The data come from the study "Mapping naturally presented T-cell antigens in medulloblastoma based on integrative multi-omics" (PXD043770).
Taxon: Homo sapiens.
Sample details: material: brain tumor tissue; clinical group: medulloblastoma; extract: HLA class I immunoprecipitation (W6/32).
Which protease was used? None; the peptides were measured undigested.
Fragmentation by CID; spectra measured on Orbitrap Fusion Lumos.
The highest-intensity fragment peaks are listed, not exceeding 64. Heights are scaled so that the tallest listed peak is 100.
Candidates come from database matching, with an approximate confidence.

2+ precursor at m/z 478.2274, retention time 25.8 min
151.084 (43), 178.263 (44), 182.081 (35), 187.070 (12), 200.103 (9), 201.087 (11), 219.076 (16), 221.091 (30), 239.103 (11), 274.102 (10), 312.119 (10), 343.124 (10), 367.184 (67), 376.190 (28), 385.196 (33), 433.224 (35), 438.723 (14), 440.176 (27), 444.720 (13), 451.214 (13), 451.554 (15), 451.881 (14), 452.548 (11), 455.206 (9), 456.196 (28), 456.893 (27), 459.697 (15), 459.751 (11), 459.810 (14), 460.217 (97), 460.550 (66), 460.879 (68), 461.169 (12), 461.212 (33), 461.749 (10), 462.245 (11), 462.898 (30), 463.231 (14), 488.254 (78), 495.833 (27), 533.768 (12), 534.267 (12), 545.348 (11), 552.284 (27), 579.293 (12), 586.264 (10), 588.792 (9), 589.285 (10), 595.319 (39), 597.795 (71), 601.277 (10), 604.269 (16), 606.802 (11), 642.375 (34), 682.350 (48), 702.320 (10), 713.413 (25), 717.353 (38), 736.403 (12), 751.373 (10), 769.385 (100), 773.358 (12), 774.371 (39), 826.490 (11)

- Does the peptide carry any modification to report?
  No modifications to list.

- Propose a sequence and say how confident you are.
  GESSSRLGY
Estimated confidence: very high, 99%

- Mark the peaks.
  y7 at 769.385 | y6 at 682.350 | y5 at 595.319 | b8 at 774.371 | b7 at 717.353 | y1 at 182.081 | y7++ at 385.196 | y2-H2O at 221.091 | y7-H2O++ at 376.190 | b6 at 604.269 | b2 at 187.070 | y2 at 239.103 | b3 at 274.102 | y7-H2O at 751.373 | b6-H2O at 586.264 | b4-H2O at 343.124

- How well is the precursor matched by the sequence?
  Calculation gives m/z 478.2276, hence an error of -0.4 ppm.

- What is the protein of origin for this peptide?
  Microtubule organization protein AKNA (AKNA, Q7Z591), residues 138 to 146.

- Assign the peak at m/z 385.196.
  Identity of m/z 385.196: y7++ - the last 7 residues (SSSRLGY), charge 2+.

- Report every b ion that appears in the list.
  b2, b3, b6, b7 and b8.